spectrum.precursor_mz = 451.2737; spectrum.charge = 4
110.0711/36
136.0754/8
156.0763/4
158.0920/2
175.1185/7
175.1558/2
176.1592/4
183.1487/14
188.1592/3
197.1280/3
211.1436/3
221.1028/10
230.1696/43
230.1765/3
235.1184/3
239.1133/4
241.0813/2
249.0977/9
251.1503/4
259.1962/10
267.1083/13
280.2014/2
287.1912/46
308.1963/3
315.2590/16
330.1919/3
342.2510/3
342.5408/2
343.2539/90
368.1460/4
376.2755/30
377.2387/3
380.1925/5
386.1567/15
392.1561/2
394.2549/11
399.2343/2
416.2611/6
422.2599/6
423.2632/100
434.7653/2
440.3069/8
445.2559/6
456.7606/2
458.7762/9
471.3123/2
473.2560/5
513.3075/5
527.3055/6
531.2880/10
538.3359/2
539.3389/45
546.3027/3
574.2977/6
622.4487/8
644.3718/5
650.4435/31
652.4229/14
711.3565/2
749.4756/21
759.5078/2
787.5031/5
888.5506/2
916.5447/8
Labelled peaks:
ion	m/z
y1	376.2755
y2	539.3389
y3	652.4229
y4	749.4756
b1	343.2539
b2	440.3069
b4	650.4435
b5	787.5031
b5++	394.2549
b6	916.5447
b6++	458.7762
b7++	527.3055
a1	315.2590
a4	622.4487
a5	759.5078
a6	888.5506
internal PL-CO	183.1487
internal PL	211.1436
internal HP	235.1184
internal HE-CO	239.1133
internal HE-H2O	249.0977
internal LH	251.1503
internal HE	267.1083
internal PPL	308.1963
internal LHE	380.1925
internal PPLH	445.2559
internal PPLHE	574.2977
internal PPLHEH	711.3565
immonium H	110.0711
immonium Y	136.0754
tag ion	230.1696
Candidate: [TMT6plex]-LPPLHEHPLYK[TMT6plex]
Confidence: 0.99
Explained intensity: 62%
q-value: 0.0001
Neutral mass: 1801.066 Da

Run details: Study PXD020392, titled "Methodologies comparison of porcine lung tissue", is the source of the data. The sample was prepared from Sus scrofa domesticus. Experimental condition: material: lung tissue; tmt mix: control and hydrogen sulfide inhalation lung samples; fraction: fraction 4. Cleaved with trypsin. Recorded with HCD fragmentation (instrument: Orbitrap Fusion Lumos).